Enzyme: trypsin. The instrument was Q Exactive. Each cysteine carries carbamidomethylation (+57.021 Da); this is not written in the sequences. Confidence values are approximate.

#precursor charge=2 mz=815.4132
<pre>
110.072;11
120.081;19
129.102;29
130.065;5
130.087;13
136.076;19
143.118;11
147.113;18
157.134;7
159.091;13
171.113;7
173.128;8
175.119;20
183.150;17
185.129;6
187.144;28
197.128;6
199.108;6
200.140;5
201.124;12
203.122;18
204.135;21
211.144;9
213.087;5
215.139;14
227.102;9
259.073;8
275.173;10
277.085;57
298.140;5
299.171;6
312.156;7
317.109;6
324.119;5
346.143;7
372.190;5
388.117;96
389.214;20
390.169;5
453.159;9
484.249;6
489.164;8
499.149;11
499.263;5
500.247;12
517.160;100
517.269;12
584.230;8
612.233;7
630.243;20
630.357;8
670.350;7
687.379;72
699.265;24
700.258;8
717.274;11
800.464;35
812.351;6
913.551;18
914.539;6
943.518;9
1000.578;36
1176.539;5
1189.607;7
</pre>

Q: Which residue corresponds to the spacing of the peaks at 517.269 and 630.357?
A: Observed 113.088, residue mass 113.084, matched to leucine or isoleucine (L/I).

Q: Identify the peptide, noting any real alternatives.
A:
  [-17.0265]-QEM[+15.9949]ELSLIGLQNAGK | very high, 99%

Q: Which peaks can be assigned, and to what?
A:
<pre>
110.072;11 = unassigned
120.081;19 = unassigned
129.102;29 = y1-18
130.065;5 = unassigned
130.087;13 = y1-17
136.076;19 = unassigned
143.118;11 = internal IG-28
147.113;18 = y1
157.134;7 = unassigned
159.091;13 = unassigned
171.113;7 = internal IG
173.128;8 = internal LS-28
175.119;20 = unassigned
183.150;17 = unassigned
185.129;6 = unassigned
187.144;28 = unassigned
197.128;6 = unassigned
199.108;6 = unassigned
200.140;5 = unassigned
201.124;12 = internal LS
203.122;18 = unassigned
204.135;21 = y2
211.144;9 = unassigned
213.087;5 = a2
215.139;14 = unassigned
227.102;9 = unassigned
259.073;8 = internal EM[+15.9949]-18
275.173;10 = y3
277.085;57 = internal EM[+15.9949]
298.140;5 = unassigned
299.171;6 = internal GLQ
312.156;7 = unassigned
317.109;6 = unassigned
324.119;5 = b3-64
346.143;7 = unassigned
372.190;5 = y4-17
388.117;96 = b3
389.214;20 = y4
390.169;5 = internal M[+15.9949]EL
453.159;9 = b4-64
484.249;6 = unassigned
489.164;8 = a4
499.149;11 = b4-18
499.263;5 = unassigned
500.247;12 = y5-17
517.160;100 = b4
517.269;12 = y5
584.230;8 = unassigned
612.233;7 = b5-18
630.243;20 = b5
630.357;8 = y6
670.350;7 = y7-17
687.379;72 = y7
699.265;24 = b6-18
700.258;8 = unassigned
717.274;11 = b6
800.464;35 = y8
812.351;6 = b7-18
913.551;18 = y9
914.539;6 = unassigned
943.518;9 = unassigned
1000.578;36 = y10
1176.539;5 = unassigned
1189.607;7 = unassigned
</pre>